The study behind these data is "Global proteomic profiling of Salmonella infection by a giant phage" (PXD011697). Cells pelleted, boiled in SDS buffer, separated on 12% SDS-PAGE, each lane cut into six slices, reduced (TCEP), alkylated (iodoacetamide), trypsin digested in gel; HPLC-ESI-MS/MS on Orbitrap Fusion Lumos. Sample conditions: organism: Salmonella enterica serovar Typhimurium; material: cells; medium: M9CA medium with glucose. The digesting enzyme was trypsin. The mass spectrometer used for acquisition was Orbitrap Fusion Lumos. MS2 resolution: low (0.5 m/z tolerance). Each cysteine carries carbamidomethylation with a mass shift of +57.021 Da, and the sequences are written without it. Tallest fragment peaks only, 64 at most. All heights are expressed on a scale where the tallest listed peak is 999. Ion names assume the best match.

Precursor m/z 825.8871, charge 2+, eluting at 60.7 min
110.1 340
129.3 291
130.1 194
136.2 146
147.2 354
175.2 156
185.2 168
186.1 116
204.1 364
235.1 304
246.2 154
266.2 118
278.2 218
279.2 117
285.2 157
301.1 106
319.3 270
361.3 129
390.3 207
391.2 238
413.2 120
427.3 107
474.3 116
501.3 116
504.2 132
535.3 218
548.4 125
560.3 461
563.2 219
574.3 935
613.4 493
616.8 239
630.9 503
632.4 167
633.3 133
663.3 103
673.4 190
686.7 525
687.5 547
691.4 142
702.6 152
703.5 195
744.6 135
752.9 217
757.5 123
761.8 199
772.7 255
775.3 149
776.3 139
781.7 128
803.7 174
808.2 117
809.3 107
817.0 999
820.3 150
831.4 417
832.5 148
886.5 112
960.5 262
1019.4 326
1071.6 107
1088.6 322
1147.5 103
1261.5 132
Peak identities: no ion series assigned
Call: unassigned
Observed mass: 1649.760 Da